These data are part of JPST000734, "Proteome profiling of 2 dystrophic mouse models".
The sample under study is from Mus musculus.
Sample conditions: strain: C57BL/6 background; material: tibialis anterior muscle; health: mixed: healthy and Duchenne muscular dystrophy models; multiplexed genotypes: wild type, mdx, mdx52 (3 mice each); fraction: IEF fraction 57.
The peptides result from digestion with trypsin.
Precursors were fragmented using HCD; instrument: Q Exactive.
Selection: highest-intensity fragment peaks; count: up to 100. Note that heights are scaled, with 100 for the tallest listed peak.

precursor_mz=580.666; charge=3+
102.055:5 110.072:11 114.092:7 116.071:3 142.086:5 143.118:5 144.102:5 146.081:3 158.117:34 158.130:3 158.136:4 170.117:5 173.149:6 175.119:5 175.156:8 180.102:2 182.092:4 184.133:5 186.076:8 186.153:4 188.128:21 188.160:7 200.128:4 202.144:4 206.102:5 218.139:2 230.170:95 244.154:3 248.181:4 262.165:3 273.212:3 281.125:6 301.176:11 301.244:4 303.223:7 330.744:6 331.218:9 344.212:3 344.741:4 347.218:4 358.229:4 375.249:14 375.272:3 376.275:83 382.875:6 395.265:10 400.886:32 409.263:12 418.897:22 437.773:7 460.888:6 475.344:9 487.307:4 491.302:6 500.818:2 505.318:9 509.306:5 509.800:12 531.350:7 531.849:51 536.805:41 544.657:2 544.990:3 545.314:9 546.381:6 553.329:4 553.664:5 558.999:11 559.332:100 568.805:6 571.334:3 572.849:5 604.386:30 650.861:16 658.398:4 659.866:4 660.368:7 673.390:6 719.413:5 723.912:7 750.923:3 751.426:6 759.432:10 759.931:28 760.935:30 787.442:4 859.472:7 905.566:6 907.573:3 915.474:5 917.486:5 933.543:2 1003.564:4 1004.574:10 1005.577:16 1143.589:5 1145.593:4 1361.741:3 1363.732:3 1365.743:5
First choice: [+229.1629]-TK[+229.1629]EGM[+15.9949]DLDK[+229.1629]
Estimated probability: 99%
Modified residues: a TMT 6/10/11-plex tag on the N-terminus, a TMT 6/10/11-plex tag on K2, oxidation on M5 and a TMT 6/10/11-plex tag on K9 | Chemical formula: C66[13C]12H133N14[15N]3O24S | Calculated mass: 1738.9744 Da | Protein: F-box only protein 40 (Fbxo40, P62932) | Protein positions: 207-215 | Organism: Mus musculus | Residues the ladder does not order: none
Labelled peaks:
ion	m/z
immonium E	102.055
whole tag	230.170
a1	303.223
b1	331.218
b2²⁺	344.741
y1	376.275
b3²⁺	409.263
b4²⁺	437.773
y2	491.302
precursor-CH4SO³⁺	559.332
b6²⁺	568.805
y3	604.386
y4	719.413
y6-CH4SO	859.472
b5-H2O	1003.564